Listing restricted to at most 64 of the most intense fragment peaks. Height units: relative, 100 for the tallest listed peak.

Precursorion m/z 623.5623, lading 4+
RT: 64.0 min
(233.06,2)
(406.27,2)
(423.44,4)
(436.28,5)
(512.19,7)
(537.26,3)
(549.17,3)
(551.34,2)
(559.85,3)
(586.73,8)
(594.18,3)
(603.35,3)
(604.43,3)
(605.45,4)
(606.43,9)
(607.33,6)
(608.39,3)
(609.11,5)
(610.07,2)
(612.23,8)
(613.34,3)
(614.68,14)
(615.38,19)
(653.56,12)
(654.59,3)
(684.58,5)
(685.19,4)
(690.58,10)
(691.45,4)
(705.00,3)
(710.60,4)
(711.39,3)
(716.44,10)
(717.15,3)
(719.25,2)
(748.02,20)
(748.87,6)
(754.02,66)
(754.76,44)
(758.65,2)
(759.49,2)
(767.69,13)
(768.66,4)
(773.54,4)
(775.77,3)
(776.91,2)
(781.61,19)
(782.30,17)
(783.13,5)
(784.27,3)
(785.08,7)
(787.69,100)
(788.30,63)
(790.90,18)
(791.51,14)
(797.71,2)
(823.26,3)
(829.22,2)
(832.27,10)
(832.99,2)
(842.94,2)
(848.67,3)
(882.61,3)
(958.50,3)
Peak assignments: 787.69 -> y19^3+ | 754.02 -> y18^3+ | 781.61 -> y19-H2O^3+ | 767.69 -> y12^2+ | 653.56 -> y10^2+ or b11-H2O^2+ | 716.44 -> y17^3+ | 832.27 -> y13^2+ | 690.58 -> b17^3+ | 958.50 -> b8 | 882.61 -> y14^2+ | 233.06 -> b2
Proposed peptide: MTIREPTELDHLMKEEDYLK
Match probability: 99%
Close rivals: none
Modifications: none; Precursor mass error: +2.7 ppm

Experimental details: Source species: Magallana gigas. Sample conditions: material: gill mitochondria. Cleaved with trypsin. Fragmentation technique: CID. Fragment masses are of low resolution, good to about 0.5 m/z.